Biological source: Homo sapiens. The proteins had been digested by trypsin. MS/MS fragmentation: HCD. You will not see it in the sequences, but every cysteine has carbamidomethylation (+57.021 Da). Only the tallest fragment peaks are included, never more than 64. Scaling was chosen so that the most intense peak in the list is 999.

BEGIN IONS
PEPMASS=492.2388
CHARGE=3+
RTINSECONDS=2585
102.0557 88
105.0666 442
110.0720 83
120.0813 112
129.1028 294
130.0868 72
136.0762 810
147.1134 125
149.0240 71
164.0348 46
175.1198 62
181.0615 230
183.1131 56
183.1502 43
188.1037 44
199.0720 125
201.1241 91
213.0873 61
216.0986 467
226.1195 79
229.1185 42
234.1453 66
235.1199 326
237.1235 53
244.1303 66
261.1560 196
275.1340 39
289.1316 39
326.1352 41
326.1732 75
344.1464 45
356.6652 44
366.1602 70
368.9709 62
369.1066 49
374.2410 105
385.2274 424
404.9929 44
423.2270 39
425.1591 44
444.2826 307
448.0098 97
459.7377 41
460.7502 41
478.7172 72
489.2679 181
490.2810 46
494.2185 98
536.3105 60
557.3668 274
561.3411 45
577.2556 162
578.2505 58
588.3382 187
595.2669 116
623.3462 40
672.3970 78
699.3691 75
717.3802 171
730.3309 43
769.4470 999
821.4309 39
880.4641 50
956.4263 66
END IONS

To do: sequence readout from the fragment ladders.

Precursor record: m/z 492.2388 | charge 3+ | neutral mass 1473.695 Da.

Beginning at water plus a proton (19.018), read the y ions from the C-terminus:
y1 147.1134: +128.0956 = K
y2 261.1560: +114.0426 = N
y3 374.2410: +113.0850 = L/I
y4 489.2679: +115.0269 = D
y5 588.3382: +99.0703 = V
y6 717.3802: +129.0420 = E
Subtracting the last y ion from MH+: 757.32 = an open gap

b ions in order from the N-terminus, measured from a proton (1.007):
b2 235.1199: +234.1126 = maybe A + Y, or F + S, or H + P; order not shown
b3 366.1602: +131.0403 = M
b4 494.2185: +128.0583 = Q
b5 595.2669: +101.0484 = T

Given the precursor mass, the b ion at 595.2669 and the y ion at 717.3802 break bonds that are 163.06 apart: Y

These singly charged ions give only part of the sequence: (234.1126 Da)MQTYEVDLNK. L stands for leucine or isoleucine, which have the same mass.

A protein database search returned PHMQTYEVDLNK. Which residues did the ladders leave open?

The gap of 234.1126 is PH, calculated 234.112.
Peptide mass: 1473.692 Da (calculated).

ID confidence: confident, 99%
Peak annotations:
- y1, 147.11
- y2, 261.16
- y3, 374.24
- y4, 489.27
- y5, 588.34
- y6, 717.38
- b2, 235.12
- b3, 366.16
- b4, 494.22
- b5, 595.27
- y1-H2O, 129.10
- y1-NH3, 130.09
- y2-NH3, 244.13
- y6-H2O, 699.37
- b5-H2O, 577.26
- b5-H2O²⁺, 289.13
- internal EVD-H2O, 326.14
- internal EVD, 344.15
- imm(E), 102.06
- imm(H), 110.07
- imm(Y), 136.08